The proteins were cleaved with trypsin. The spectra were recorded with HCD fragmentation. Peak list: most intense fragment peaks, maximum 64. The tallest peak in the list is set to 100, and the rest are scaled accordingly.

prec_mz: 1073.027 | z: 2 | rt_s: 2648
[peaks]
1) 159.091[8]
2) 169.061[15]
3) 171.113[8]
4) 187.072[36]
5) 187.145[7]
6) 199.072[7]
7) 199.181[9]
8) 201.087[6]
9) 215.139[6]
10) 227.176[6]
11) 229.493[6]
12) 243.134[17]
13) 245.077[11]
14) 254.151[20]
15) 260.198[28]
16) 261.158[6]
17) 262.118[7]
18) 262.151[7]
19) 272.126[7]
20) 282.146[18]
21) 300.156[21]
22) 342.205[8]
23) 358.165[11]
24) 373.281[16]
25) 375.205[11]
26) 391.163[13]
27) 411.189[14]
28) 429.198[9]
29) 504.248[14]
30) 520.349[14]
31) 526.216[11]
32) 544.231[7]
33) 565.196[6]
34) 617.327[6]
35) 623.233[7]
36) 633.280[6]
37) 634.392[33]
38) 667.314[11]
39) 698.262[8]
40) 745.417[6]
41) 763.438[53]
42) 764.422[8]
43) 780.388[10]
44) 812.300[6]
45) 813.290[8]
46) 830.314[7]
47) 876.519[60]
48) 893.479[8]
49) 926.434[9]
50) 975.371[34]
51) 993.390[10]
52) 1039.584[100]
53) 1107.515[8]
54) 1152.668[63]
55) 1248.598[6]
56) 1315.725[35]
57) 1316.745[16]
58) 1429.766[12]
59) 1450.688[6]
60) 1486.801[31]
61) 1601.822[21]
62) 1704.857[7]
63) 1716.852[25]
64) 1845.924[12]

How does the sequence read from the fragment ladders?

The 2+ precursor at m/z 1073.027 corresponds to a neutral mass of 2144.039 Da.

y series (read from the C-terminus; start 19.018, water plus a proton):
y2 260.198: +241.180 = a gap (could be K + L/I, in either order)
y3 373.281: +113.083 = L/I
y4 520.349: +147.068 = F
y5 634.392: +114.043 = N
y6 763.438: +129.046 = E
y7 876.519: +113.081 = L/I
y8 1039.584: +163.065 = Y
y9 1152.668: +113.084 = L/I
y10 1315.725: +163.057 = Y
y11 1429.766: +114.041 = N
y12 1486.801: +57.035 = G
y13 1601.822: +115.021 = D
y14 1716.852: +115.030 = D
MH+ - last y ion: 428.19 = an unread stretch

From the N-terminus, the b series, with one proton (1.007) as its origin:
b(n) 187.072: +186.065 = a gap (could be W, or A + D, or E + G, in either order)
b(n) 300.156: +113.084 = L/I
b(n) 429.198: +129.042 = E
b(n) 544.231: +115.033 = D
b(n) 830.314: +286.083 = an unread stretch
b(n) 993.390: +163.076 = Y

These singly charged ions give only part of the sequence: [186.065]LEDDGNYLYLENFL[241.180]. L = Leu or Ile.

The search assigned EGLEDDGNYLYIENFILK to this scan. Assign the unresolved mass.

- EG: calculated 186.064, observed 186.065
- LK: calculated 241.179, observed 241.180
Total: 2144.031 Da calculated, 2144.039 Da from the precursor.

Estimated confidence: 99%
Assigned peaks: {"b2-H2O+": 169.061, "int(GL)": 171.113, "b2+": 187.072, "int(IL-CO)": 199.181, "int(LE-CO)": 215.139, "int(IL)": 227.176, "int(LE)": 243.134, "int(ED)": 245.077, "y2+": 260.198, "int(FI)": 261.158, "int(NF)": 262.118, "b3-H2O+": 282.146, "b3+": 300.156, "y3+": 373.281, "int(NFI)": 375.205, "int(ENF)": 391.163, "b4-H2O+": 411.189, "b4+": 429.198, "int(IENF)": 504.248, "y4+": 520.349, "b5-H2O+": 526.216, "b5+": 544.231, "y5+": 634.392, "b7-H2O+": 698.262, "y6-H2O+": 745.417, "y6+": 763.438, "b8-H2O+": 812.300, "b8-NH3+": 813.290, "b8+": 830.314, "y7+": 876.519, "b9-H2O+": 975.371, "b9+": 993.390, "y8+": 1039.584, "y9+": 1152.668, "y10+": 1315.725, "y11+": 1429.766, "y12+": 1486.801, "y13+": 1601.822, "y14+": 1716.852}